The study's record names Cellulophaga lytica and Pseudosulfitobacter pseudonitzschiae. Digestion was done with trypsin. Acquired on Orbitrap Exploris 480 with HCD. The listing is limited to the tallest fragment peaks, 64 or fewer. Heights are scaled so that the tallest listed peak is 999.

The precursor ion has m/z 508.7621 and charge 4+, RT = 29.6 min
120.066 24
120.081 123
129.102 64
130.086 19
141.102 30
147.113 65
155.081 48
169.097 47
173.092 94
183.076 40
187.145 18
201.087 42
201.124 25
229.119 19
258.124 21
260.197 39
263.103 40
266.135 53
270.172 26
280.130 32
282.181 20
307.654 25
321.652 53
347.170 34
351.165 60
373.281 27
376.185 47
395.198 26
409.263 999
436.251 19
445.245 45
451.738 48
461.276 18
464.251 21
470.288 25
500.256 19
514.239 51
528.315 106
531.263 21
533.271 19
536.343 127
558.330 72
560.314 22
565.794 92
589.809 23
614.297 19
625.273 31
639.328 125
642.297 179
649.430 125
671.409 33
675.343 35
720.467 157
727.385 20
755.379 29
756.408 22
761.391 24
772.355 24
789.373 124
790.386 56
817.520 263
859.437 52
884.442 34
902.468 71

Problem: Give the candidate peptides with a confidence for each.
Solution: QRDNQIFDLINDEKQR (secure)

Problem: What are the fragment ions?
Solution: 560.314 y4, 675.343 y5 +D, 395.198 y6 2+ +N, 902.468 y7 +I, 451.738 y7 2+, 565.794 y9 2+ +DL, 639.328 y10 2+ +F, 464.251 y11 3+ +I, 514.239 b4, 642.297 b5 +Q, 321.652 b5 2+, 755.379 b6 +I, 772.355 y6-NH3, 625.273 b5-NH3, 884.442 b7-H2O, 614.297 a5, 727.385 a6, 376.185 int(IFD), 120.081 immonium F
Probable second peptide in the scan: EAPAIYIIK, charge 2, m/z 509.30; its peaks: 147.113 y1, 201.087 b2, 260.197 y2, 373.281 y3, 536.343 y4, 649.430 y5, 720.467 y6, 817.520 y7